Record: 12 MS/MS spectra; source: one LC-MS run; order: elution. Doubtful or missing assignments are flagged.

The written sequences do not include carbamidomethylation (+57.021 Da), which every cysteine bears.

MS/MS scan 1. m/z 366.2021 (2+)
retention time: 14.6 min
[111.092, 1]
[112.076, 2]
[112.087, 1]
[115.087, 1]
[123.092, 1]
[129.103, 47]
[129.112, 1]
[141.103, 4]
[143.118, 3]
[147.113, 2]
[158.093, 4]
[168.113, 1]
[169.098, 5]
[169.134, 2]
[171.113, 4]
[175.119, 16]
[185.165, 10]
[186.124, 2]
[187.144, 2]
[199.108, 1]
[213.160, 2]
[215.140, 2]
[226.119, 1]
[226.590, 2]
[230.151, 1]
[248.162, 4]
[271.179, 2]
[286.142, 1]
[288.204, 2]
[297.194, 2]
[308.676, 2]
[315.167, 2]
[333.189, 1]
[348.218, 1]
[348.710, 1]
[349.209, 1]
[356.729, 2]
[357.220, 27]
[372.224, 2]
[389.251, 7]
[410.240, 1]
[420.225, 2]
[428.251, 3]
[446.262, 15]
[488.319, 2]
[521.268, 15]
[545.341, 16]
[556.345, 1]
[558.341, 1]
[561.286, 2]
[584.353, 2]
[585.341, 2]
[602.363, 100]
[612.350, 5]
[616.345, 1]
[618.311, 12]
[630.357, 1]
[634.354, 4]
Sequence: LGDPTTK, probability 90%
Mods: none
Calculated mass: 730.3861 Da
Measured neutral mass: 730.390 Da
Stretches of unproven order: none
Fragment annotation: 147.113 (y1) | 248.162 (y2) | 349.209 (y3) | 446.262 (y4) | 561.286 (y5) | 618.311 (y6) | 171.113 (b2) | 286.142 (b3) | 129.103 (y1-H2O) | 230.151 (y2-H2O) | 428.251 (y4-H2O) | 143.118 (a2)

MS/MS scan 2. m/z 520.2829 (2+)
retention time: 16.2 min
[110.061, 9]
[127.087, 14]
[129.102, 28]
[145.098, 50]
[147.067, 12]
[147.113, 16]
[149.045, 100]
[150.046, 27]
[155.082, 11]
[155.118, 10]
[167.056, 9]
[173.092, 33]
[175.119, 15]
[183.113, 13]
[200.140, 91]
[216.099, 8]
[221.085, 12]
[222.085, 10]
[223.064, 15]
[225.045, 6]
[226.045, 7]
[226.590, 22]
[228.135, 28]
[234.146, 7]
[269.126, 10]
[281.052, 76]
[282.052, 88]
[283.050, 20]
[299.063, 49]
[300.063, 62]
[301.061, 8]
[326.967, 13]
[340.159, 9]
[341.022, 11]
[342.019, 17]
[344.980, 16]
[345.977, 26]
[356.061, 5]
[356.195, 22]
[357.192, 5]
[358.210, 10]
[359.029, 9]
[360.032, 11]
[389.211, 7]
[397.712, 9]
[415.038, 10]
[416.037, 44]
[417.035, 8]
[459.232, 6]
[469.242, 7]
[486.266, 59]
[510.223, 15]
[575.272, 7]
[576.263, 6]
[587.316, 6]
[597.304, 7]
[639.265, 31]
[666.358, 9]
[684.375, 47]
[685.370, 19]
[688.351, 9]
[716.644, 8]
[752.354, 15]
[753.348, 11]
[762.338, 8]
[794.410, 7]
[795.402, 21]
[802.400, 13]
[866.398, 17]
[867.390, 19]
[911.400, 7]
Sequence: NLQPTPNQK, probability 99%
Mods: none
Calculated mass: 1038.5458 Da
Measured neutral mass: 1038.551 Da
Stretches of unproven order: N1-L2, N7-Q8
Fragment annotation: 147.113 (y1) | 389.211 (y3) | 486.266 (y4) | 587.316 (y5) | 684.375 (y6) | 228.135 (b2) | 356.195 (b3) | 129.102 (y1-H2O) | 469.242 (y4-NH3) | 666.358 (y6-H2O) | 794.410 (y7-H2O) | 795.402 (y7-NH3) | 397.712 (y7-H2O++) | 200.140 (a2)
Probable co-eluting peptide: ATNLEM[Oxidation]ESK (2+, m/z 519.74): 173.092 (b2) | 234.146 (y2) | 510.223 (y4) | 639.265 (y5) | 752.354 (y6) | 866.398 (y7)

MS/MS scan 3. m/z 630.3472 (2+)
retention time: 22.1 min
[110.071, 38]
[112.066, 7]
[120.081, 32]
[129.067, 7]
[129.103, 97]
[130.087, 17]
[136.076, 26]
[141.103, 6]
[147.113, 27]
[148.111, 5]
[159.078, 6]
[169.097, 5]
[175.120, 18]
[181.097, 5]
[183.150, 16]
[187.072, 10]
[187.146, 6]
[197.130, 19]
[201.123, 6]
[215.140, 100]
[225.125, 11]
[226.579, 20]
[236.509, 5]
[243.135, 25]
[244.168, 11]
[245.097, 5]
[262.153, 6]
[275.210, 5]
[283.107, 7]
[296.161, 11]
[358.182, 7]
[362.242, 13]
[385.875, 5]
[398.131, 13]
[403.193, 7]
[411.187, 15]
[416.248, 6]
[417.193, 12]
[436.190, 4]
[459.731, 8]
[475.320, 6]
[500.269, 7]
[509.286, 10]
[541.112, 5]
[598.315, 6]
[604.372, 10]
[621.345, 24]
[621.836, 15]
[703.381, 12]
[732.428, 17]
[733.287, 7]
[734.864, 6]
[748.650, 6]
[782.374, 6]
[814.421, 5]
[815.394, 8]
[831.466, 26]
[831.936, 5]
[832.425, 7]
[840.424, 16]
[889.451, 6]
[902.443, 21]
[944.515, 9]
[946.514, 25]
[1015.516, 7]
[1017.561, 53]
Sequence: EIADVQEISKK, probability 99%
Mods: none
Calculated mass: 1258.6769 Da
Measured neutral mass: 1258.680 Da
Stretches of unproven order: E1-I2
Fragment annotation: 147.113 (y1) | 275.210 (y2) | 362.242 (y3) | 475.320 (y4) | 604.372 (y5) | 732.428 (y6) | 416.248 (y7++) | 946.514 (y8) | 1017.561 (y9) | 509.286 (y9++) | 243.135 (b2) | 129.103 (y1-H2O) | 130.087 (y1-NH3) | 500.269 (y9-H2O++) | 225.125 (b2-H2O) | 296.161 (b3-H2O) | 411.187 (b4-H2O) | 215.140 (a2) | 621.345 (precursor-H2O++) | 621.836 (precursor-NH3++) | 159.078 (int. AD-CO) | 187.072 (int. AD) | 201.123 (int. IS)

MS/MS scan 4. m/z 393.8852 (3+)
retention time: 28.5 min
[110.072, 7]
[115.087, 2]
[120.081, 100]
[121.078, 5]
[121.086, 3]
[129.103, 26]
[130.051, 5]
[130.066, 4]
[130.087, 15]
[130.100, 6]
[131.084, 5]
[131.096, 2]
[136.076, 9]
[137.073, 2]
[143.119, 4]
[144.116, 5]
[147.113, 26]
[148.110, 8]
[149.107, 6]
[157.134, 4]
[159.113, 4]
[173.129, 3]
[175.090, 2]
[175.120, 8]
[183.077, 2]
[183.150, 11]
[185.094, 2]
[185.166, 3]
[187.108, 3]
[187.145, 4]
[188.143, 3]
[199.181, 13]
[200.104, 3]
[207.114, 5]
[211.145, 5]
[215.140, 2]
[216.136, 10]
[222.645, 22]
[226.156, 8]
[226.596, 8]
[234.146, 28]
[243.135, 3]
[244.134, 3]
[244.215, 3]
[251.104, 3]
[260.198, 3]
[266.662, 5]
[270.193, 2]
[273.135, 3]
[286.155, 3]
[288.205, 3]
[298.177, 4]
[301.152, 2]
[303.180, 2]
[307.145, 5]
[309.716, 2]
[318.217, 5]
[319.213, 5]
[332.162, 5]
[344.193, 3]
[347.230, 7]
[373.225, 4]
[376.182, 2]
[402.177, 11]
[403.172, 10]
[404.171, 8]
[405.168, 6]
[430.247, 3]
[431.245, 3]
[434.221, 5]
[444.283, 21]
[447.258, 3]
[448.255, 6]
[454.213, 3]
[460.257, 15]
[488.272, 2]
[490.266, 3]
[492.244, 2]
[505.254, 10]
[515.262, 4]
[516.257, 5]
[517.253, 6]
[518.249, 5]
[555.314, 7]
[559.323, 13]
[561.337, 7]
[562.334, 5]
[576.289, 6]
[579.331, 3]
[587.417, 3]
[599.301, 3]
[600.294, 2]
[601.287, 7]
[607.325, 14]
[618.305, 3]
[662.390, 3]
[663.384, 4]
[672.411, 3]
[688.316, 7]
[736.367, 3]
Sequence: KPSFFEPISK, probability 99%
Mods: none
Calculated mass: 1178.6336 Da
Measured neutral mass: 1178.634 Da
Stretches of unproven order: K1-P2, S3-F4
Fragment annotation: 147.113 (y1) | 234.146 (y2) | 347.230 (y3) | 444.283 (y4) | 222.645 (y4++) | 226.156 (b2) | 460.257 (b4) | 607.325 (b5) | 736.367 (b6) | 129.103 (y1-H2O) | 130.087 (y1-NH3) | 216.136 (y2-H2O) | 555.314 (y5-H2O) | 579.331 (a5) | 298.177 (int. PIS) | 332.162 (int. PSF) | 120.081 (imm F) | 121.086 (imm F iso1)

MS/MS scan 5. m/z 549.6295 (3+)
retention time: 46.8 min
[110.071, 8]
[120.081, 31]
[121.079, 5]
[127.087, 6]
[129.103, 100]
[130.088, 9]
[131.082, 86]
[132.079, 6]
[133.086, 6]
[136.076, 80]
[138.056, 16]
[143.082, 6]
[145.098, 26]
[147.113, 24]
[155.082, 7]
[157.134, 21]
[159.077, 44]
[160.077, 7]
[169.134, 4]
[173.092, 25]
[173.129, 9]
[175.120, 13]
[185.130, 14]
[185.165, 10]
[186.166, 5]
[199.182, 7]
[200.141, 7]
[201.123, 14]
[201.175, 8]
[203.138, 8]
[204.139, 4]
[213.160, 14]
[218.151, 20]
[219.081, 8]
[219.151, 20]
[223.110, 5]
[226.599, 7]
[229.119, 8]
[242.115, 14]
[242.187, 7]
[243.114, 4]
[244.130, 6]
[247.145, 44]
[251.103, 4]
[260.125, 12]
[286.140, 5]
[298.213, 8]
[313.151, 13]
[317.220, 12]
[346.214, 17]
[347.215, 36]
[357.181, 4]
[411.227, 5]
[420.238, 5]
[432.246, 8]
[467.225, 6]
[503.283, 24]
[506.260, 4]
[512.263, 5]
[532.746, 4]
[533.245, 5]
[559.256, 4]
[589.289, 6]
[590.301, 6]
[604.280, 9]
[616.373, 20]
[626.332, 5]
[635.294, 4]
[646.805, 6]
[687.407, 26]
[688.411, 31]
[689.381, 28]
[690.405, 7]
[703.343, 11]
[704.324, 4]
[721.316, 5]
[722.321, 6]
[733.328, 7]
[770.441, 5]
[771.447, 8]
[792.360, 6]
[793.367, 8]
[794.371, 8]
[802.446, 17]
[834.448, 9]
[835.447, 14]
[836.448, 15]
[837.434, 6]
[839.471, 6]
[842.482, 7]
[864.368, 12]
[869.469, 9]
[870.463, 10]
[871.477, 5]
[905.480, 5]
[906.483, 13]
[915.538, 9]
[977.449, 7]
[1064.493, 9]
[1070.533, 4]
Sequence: LKLDLSLMEHYER, probability 90%
Mods: none
Calculated mass: 1645.8498 Da
Measured neutral mass: 1645.867 Da
Stretches of unproven order: L1-K2, Y11-E12
Fragment annotation: 175.120 (y1) | 467.225 (y3) | 604.280 (y4) | 733.328 (y5) | 864.368 (y6) | 977.449 (y7) | 1064.493 (y8) | 532.746 (y8++) | 589.289 (y9++) | 646.805 (y10++) | 703.343 (y11++) | 242.187 (b2) | 169.134 (b3-H2O++) | 110.071 (imm H) | 136.076 (imm Y) | 533.245 (y8++ iso1)

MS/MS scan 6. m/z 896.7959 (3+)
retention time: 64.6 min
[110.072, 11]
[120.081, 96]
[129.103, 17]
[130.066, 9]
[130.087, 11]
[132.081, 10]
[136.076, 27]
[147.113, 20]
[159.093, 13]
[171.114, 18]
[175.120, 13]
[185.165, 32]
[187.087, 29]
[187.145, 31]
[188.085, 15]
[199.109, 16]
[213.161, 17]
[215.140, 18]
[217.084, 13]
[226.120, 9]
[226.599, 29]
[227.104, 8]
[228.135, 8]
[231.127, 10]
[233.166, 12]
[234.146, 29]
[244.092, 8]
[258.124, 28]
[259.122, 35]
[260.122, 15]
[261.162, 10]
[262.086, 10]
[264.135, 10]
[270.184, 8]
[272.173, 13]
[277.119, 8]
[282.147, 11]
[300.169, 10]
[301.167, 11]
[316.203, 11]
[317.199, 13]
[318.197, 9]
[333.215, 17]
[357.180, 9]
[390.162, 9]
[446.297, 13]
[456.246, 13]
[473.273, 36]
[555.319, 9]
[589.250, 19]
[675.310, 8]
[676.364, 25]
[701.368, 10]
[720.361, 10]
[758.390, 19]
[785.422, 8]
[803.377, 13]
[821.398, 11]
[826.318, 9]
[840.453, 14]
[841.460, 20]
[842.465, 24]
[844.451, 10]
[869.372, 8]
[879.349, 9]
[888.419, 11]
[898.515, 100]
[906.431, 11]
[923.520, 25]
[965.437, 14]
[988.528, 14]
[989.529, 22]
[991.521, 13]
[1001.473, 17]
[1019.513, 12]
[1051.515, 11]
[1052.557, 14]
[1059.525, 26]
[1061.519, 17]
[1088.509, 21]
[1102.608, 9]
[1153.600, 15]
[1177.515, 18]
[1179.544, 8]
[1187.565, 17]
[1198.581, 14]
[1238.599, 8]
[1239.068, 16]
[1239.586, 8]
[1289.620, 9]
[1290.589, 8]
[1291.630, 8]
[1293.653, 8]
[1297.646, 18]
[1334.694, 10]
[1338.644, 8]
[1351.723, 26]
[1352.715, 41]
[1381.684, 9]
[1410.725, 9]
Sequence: VLGADVSYGAQFEPTTEGSYAVIVSK, probability 99%
Mods: none
Calculated mass: 2687.3330 Da
Measured neutral mass: 2687.366 Da
Stretches of unproven order: V1-L2, A4-D5, S7-Q11, F12-E13, P14-T15, G18-V22
Fragment annotation: 147.113 (y1) | 234.146 (y2) | 333.215 (y3) | 446.297 (y4) | 923.520 (y9) | 1052.557 (y10) | 1153.600 (y11) | 1351.723 (y13) | 676.364 (y13++) | 1238.599 (y24++) | 213.161 (b2) | 270.184 (b3) | 456.246 (b5) | 555.319 (b6) | 1061.519 (b11) | 129.103 (y1-H2O) | 130.087 (y1-NH3) | 215.140 (y4-NH3++) | 1334.694 (y13-NH3) | 185.165 (a2) | 244.092 (int. GAD) | 357.180 (int. LGAD) | 120.081 (imm F) | 136.076 (imm Y) | 1352.715 (y13 iso1)
Probable co-eluting peptide: NM[Oxidation]ITGAAQMDGAILVVSGADGPMPQTK (3+, m/z 897.11): 262.086 (b2) | 473.273 (y4) | 701.368 (y6) | 758.390 (y7) | 803.377 (b8) | 1001.473 (y10) | 1088.509 (y11) | 1290.589 (b13)

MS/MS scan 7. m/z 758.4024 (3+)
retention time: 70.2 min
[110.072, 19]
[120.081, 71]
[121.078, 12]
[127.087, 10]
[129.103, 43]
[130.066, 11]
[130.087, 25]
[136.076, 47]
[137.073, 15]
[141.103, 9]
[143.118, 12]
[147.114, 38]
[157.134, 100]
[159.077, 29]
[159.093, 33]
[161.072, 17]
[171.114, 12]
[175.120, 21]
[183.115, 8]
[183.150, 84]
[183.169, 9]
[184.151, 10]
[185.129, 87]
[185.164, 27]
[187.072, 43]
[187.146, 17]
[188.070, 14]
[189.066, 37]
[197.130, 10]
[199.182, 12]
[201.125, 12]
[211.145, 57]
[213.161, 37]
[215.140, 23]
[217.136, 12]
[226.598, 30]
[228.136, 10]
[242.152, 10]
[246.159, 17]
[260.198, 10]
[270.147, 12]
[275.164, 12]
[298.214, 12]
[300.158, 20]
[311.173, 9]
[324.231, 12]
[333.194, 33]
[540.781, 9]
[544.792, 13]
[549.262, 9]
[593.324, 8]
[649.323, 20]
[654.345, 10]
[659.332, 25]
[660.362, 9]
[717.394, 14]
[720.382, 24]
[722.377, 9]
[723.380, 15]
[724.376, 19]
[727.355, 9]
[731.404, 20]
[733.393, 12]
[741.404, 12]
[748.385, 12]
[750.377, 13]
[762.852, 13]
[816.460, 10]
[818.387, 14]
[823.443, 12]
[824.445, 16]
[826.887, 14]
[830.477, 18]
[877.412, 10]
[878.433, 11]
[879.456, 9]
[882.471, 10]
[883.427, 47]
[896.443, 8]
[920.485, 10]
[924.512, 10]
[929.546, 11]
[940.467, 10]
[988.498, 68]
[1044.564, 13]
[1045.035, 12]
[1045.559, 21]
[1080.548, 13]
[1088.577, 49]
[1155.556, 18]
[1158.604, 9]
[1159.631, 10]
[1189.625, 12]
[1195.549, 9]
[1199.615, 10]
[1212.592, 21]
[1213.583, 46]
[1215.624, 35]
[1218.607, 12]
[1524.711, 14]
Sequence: AILPILQAEEDERFVSEWK, probability 99%
Mods: none
Calculated mass: 2272.1739 Da
Measured neutral mass: 2272.185 Da
Stretches of unproven order: A1-I2, P4-I5, A8-D11, E12-V15, S16-E17
Fragment annotation: 147.114 (y1) | 333.194 (y2) | 549.262 (y4) | 1080.548 (y8) | 540.781 (y8++) | 1524.711 (y12) | 762.852 (y12++) | 826.887 (y13++) | 883.427 (y14++) | 988.498 (y16++) | 659.332 (y16+++) | 1045.035 (y17++) | 185.129 (b2) | 298.214 (b3) | 129.103 (y1-H2O) | 130.087 (y1-NH3) | 157.134 (a2) | 324.231 (int. ILP) | 120.081 (imm F) | 159.093 (imm W)

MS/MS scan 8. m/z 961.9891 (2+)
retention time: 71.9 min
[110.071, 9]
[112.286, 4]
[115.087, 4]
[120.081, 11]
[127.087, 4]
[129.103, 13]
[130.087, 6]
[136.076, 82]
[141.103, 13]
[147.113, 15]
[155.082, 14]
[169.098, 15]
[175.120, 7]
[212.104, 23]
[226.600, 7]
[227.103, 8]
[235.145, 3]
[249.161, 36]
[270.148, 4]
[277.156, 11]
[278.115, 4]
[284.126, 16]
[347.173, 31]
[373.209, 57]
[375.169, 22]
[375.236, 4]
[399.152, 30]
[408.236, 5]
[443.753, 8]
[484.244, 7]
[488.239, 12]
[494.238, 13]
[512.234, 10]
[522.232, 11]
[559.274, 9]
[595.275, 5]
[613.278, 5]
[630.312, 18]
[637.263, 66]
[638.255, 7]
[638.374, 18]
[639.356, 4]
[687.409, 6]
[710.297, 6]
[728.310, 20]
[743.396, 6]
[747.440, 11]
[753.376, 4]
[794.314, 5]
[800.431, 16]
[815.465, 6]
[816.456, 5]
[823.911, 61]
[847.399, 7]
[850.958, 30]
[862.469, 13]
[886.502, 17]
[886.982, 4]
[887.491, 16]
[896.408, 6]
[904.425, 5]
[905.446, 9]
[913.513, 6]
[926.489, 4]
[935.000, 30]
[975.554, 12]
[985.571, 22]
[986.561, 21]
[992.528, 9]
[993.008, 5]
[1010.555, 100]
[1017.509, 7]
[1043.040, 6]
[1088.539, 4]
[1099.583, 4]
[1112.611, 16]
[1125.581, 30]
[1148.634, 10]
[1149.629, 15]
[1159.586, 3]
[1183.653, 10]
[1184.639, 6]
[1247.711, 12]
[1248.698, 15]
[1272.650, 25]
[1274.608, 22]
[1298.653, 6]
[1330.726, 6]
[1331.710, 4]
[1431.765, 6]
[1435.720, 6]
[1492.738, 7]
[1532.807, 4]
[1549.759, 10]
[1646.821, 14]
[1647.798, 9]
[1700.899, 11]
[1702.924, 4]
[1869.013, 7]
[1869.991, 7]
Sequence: IYPGGYFDPLGLAADPEK, probability 99%
Mods: none
Calculated mass: 1921.9462 Da
Measured neutral mass: 1921.964 Da
Stretches of unproven order: G5-Y6, P9-G11
Fragment annotation: 147.113 (y1) | 373.209 (y3) | 488.239 (y4) | 559.274 (y5) | 630.312 (y6) | 743.396 (y7) | 1010.555 (y10) | 1125.581 (y11) | 1272.650 (y12) | 1492.738 (y14) | 1549.759 (y15) | 1646.821 (y16) | 823.911 (y16++) | 905.446 (y17++) | 277.156 (b2) | 1435.720 (b14) | 1647.798 (b16) | 129.103 (y1-H2O) | 130.087 (y1-NH3) | 249.161 (a2) | 127.087 (int. PG-CO) | 155.082 (int. PG) | 212.104 (int. PGG) | 227.103 (int. PE) | 278.115 (int. GGY) | 284.126 (int. ADP) | 375.169 (int. YPGG) | 637.263 (int. PGGYFD) | 120.081 (imm F) | 136.076 (imm Y)

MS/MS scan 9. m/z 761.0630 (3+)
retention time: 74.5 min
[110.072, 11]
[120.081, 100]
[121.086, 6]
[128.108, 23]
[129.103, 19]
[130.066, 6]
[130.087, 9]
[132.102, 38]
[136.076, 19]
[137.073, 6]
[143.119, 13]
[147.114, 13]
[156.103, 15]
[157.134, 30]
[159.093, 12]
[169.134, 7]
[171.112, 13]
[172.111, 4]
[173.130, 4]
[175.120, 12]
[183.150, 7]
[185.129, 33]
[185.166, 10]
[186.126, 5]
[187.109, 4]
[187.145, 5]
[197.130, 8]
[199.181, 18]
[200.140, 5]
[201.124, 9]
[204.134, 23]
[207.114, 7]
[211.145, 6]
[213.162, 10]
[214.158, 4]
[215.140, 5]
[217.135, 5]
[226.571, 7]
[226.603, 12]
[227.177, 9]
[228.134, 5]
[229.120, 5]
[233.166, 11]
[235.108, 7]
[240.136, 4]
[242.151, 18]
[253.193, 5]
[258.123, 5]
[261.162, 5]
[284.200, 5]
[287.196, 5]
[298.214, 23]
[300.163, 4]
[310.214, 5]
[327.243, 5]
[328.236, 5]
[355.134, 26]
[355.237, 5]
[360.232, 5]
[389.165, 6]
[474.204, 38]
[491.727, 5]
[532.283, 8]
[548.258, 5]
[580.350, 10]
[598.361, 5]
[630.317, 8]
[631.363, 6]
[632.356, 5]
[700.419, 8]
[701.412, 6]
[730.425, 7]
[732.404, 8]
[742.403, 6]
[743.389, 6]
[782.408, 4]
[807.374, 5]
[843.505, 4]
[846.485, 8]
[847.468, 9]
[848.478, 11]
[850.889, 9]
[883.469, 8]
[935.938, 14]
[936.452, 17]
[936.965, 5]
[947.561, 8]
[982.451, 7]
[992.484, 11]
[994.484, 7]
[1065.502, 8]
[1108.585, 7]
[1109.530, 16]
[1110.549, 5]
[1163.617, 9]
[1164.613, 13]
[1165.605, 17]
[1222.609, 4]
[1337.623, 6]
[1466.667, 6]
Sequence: ALIIGISFEDIDFDKDDAVGK, probability 99%
Mods: none
Calculated mass: 2280.1525 Da
Measured neutral mass: 2280.167 Da
Stretches of unproven order: A1-L2, G5-I6, F13-V19
Fragment annotation: 147.114 (y1) | 204.134 (y2) | 994.484 (y9) | 1109.530 (y10) | 1222.609 (y11) | 1337.623 (y12) | 1466.667 (y13) | 807.374 (y14++) | 850.889 (y15++) | 935.938 (y17++) | 992.484 (y18++) | 185.129 (b2) | 298.214 (b3) | 129.103 (y1-H2O) | 130.087 (y1-NH3) | 186.126 (y2-H2O) | 187.109 (y2-NH3) | 157.134 (a2) | 228.134 (int. AVG) | 284.200 (int. IIG) | 120.081 (imm F) | 121.086 (imm F iso1)

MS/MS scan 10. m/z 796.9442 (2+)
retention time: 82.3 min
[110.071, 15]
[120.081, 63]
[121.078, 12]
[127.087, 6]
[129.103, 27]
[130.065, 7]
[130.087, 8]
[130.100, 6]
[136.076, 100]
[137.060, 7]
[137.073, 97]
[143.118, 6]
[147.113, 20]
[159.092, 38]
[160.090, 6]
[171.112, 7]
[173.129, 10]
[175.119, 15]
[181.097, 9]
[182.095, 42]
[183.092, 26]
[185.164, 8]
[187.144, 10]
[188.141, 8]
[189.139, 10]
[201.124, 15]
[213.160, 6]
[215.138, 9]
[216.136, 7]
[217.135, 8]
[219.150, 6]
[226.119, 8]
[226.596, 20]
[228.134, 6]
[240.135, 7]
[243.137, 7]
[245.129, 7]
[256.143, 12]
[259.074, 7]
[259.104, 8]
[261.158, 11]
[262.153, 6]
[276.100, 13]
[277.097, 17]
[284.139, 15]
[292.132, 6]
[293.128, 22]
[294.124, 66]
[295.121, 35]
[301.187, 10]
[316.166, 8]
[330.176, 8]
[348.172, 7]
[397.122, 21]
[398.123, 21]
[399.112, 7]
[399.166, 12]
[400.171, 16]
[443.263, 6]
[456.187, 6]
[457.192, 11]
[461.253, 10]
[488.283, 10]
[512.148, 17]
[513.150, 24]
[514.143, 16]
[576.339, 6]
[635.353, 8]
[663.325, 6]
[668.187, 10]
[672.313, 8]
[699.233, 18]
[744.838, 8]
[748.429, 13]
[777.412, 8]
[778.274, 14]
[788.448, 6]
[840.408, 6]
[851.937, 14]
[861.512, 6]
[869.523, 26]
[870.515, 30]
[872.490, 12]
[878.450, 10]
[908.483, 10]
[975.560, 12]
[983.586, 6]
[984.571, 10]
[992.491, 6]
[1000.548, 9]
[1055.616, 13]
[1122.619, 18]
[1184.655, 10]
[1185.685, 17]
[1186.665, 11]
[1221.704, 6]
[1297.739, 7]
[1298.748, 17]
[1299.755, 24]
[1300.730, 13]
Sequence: LSGNVFNILFNLNK, probability 90%
Mods: none
Calculated mass: 1591.8722 Da
Measured neutral mass: 1591.874 Da
Stretches of unproven order: L1-S2, G3-N4, N11-L12
Fragment annotation: 147.113 (y1) | 261.158 (y2) | 488.283 (y4) | 635.353 (y5) | 748.429 (y6) | 861.512 (y7) | 975.560 (y8) | 1122.619 (y9) | 1221.704 (y10) | 201.124 (b2) | 129.103 (y1-H2O) | 130.087 (y1-NH3) | 240.135 (b3-H2O) | 173.129 (a2) | 120.081 (imm F)

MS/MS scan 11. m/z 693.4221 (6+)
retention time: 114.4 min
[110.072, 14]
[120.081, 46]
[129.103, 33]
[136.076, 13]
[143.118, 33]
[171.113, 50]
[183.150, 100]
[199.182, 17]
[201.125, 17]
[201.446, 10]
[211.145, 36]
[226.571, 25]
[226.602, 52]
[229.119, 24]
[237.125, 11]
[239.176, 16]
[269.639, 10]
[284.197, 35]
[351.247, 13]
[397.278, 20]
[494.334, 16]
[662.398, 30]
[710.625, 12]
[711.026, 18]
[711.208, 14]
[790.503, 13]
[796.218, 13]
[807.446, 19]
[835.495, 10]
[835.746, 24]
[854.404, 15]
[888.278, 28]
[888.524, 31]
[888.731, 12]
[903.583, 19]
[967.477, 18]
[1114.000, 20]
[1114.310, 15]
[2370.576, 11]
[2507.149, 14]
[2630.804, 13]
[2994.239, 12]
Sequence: VALLPIPLGTADFLVHHIHAFTIHVTVLILLKGVLFAR, probability 60% / other, probability 40%
Measured neutral mass: 4154.489 Da
Fragment annotation: 662.398 (y6) | 903.583 (y8) | 171.113 (b2) | 284.197 (b3) | 397.278 (b4) | 494.334 (b5) | 143.118 (a2) | 110.072 (imm H) | 120.081 (imm F)

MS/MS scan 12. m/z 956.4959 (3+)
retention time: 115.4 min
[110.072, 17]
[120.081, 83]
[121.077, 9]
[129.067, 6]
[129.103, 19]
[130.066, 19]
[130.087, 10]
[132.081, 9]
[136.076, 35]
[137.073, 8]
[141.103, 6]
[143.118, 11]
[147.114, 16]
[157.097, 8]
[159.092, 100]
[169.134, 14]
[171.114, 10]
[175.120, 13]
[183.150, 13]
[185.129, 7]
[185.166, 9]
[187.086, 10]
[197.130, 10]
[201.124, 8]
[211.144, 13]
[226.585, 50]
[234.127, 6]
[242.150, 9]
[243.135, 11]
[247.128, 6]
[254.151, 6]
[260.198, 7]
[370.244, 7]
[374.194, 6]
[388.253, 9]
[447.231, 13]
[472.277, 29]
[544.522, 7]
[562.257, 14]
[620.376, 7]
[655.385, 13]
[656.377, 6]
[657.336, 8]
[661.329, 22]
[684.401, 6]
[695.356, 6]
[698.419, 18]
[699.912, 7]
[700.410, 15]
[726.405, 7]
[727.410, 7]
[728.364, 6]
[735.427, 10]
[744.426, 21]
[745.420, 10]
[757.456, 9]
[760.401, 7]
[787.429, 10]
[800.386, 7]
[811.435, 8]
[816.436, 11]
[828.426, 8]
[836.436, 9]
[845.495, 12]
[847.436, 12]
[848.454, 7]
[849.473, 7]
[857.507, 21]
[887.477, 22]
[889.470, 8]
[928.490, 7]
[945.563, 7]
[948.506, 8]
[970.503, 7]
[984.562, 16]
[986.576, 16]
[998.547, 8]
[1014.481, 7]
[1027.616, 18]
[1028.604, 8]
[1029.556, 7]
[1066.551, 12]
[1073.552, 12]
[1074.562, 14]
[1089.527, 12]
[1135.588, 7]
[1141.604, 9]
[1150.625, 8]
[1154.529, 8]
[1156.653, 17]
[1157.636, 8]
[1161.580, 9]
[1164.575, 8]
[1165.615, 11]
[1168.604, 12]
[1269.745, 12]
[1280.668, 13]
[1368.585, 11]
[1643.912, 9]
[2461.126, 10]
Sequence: GVLDYTEFNDVDMVIEAVIENIQLK, probability 90%
Mods: none
Calculated mass: 2866.4310 Da
Measured neutral mass: 2866.466 Da
Stretches of unproven order: G1-V2, L3-D12, M13-V14, A17-V18, E20-I22
Fragment annotation: 147.114 (y1) | 260.198 (y2) | 388.253 (y3) | 744.426 (y6) | 857.507 (y7) | 1027.616 (y9) | 1156.653 (y10) | 1269.745 (y11) | 157.097 (b2) | 1368.585 (b12) | 130.087 (y1-NH3) | 370.244 (y3-H2O) | 726.405 (y6-H2O) | 727.410 (y6-NH3) | 129.103 (a2) | 120.081 (imm F) | 136.076 (imm Y)

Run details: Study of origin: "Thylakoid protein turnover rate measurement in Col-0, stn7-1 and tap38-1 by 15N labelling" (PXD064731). Origin (species): Arabidopsis thaliana. Sample details: strain: Col-0; genotype: wild type; treatment: 15N metabolic labelling. The protein sample was treated with trypsin for digestion. Acquisition details: instrument Orbitrap Exploris 240, fragmentation HCD.